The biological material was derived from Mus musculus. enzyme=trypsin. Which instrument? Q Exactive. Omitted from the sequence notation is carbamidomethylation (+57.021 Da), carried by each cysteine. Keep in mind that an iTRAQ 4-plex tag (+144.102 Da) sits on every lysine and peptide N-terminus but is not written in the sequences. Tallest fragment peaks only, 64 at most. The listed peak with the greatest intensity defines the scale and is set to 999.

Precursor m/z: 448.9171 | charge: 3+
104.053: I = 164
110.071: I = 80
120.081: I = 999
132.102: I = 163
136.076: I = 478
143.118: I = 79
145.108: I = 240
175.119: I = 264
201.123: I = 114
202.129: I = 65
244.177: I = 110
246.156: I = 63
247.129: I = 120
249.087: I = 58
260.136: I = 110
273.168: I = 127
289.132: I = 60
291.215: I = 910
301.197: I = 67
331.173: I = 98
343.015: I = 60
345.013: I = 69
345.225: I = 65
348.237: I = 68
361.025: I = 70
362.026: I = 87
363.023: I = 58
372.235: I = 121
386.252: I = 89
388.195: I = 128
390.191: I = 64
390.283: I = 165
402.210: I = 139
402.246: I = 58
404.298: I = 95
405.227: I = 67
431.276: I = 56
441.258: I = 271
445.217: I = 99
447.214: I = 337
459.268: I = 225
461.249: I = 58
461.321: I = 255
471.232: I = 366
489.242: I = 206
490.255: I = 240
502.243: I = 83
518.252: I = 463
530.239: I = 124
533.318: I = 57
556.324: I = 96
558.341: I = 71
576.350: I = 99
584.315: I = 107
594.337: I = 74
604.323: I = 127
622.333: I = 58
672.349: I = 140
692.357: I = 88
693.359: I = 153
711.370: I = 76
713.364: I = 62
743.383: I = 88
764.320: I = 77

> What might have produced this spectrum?
VQSYFDGIK
Confidence in the match: 99%

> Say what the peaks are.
{"y1": 291.215, "y2": 404.298, "y3": 461.321, "y4": 576.350, "b1": 244.177, "b2": 372.235, "b3": 459.268, "b4": 622.333, "y4-H2O": 558.341, "b3-H2O": 441.258, "b4-H2O": 604.323, "a3": 431.276, "a4": 594.337, "imm(F)": 120.081, "imm(Y)": 136.076, "cleaved tag": 145.108}

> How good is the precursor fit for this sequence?
Calculated m/z 448.9182 implies an error of -2.5 ppm.

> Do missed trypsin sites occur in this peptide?
Missed sites: 0.